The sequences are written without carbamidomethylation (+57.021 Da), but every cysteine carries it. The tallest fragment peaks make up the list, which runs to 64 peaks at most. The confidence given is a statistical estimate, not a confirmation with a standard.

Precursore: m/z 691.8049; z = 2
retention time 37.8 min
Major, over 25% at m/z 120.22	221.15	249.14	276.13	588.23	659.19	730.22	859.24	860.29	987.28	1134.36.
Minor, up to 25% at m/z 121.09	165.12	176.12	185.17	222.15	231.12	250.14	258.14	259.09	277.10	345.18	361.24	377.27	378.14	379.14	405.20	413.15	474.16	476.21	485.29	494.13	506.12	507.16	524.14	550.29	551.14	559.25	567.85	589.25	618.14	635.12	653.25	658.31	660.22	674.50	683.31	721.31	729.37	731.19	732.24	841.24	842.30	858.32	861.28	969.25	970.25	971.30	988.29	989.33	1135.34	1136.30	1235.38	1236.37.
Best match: FTFQEAANECR[Label:13C(6)15N(4)]
Assignment confidence: near certain, 99%
Molecular formula: C52[13C]6H85N13[15N]4O20S
Theoretical neutral mass: 1381.5960 Da
Precursor mass error: -0.6 ppm
Share of listed intensity explained: 76%
Backbone bonds with an ion: 10 of 10
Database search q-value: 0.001
What each peak is: y1 at 185.17; y2 at 345.18; y3 at 474.16; y4 at 588.23; y5 at 659.19; y6 at 730.22; y7 at 859.24; y8 at 987.28; y8^2+ at 494.13; y9 at 1134.36; y9^2+ at 567.85; y10 at 1235.38; y10^2+ at 618.14; b2 at 249.14; b4 at 524.14; b5 at 653.25; y7-18 at 841.24; y8-18 at 969.25; y8-17 at 970.25; y8-18^2+ at 485.29; b2-18 at 231.12; b3-18 at 378.14; b4-18 at 506.12; b4-17 at 507.16; b5-18 at 635.12; a2 at 221.15; b3-18 13C at 379.14; y4 13C at 589.25; y5 13C at 660.22; y6 13C at 731.19; y7 13C at 860.29; y8-17 13C at 971.30; y8 13C at 988.29; y9 13C at 1135.34; y10 13C at 1236.37

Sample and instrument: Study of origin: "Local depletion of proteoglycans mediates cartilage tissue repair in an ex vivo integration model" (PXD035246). Biological source: Sus scrofa domesticus. Porcine articular cartilage explants were injured (cut) or left uninjured and cultured to study how damaged cartilage surfaces integrate. Newly synthesized proteins were labelled by pulsed SILAC (heavy arginine and lysine for 7 days after a light pre-culture) and the integration tissue was analysed by proteomics. Proteolytic enzyme: trypsin. For these measurements the instrument was Orbitrap Fusion Lumos and fragmentation was done by HCD. Fragments were measured at unit resolution, so match them within 0.5 m/z.